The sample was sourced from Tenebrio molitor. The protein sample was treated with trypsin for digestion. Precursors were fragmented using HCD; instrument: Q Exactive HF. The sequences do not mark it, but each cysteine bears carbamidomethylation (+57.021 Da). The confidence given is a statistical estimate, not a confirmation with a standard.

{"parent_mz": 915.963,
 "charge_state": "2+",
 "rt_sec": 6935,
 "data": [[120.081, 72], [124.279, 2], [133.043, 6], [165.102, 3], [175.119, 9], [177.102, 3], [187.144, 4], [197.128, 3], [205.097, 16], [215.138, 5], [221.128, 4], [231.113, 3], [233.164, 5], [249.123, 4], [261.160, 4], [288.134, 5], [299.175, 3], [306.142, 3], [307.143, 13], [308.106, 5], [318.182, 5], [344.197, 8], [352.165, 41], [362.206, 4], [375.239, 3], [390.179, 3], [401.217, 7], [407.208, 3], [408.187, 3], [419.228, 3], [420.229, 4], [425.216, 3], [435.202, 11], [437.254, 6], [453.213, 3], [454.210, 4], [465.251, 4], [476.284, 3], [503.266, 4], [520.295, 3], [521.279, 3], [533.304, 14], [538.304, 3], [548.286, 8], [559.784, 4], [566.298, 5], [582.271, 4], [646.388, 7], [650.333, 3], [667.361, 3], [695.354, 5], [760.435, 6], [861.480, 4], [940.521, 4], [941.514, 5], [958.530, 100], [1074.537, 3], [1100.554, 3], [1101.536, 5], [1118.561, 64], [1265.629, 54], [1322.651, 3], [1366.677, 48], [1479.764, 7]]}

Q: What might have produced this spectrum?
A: FGFLTFCPTNLGTTVR
Estimated confidence: 99%
Close rivals: none found

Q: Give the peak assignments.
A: 120.08 is imm. F; 133.04 is imm. C(cam); 175.12 is y1; 177.10 is a2; 187.14 is internal LT-CO; 197.13 is internal LT-H2O; 205.10 is b2; 215.14 is internal LT; 221.13 is internal TF-CO; 231.11 is internal TF-H2O; 233.16 is internal FL-CO; 249.12 is internal TF; 261.16 is internal FL; 308.11 is internal FC; 318.18 is internal GFL; 344.20 is internal FLT-H2O; 352.17 is b3; 362.21 is internal FLT; 375.24 is y3; 419.23 is internal GFLT; 437.25 is a4; 465.25 is b4; 476.28 is y4; 533.30 is y5; 538.30 is a5; 548.29 is b5-H2O; 559.78 is y10^2; 566.30 is b5; 646.39 is y6; 695.35 is b6-H2O; 760.44 is y7; 861.48 is y8; 940.52 is y9-H2O; 958.53 is y9; 1100.55 is y10-H2O; 1101.54 is y10-NH3; 1118.56 is y10; 1265.63 is y11; 1366.68 is y12; 1479.76 is y13

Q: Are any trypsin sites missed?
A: No, none.

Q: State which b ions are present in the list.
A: b2, b3, b4 and b5.

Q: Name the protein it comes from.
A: arginine kinase (GEV33_003663, A0A8J6LH90), residues 264 to 279 (other genes whose proteins hold it: 1).

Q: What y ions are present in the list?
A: y1, y3, y4, y5, y6, y7, y8, y9, y10, y11, y12 and y13.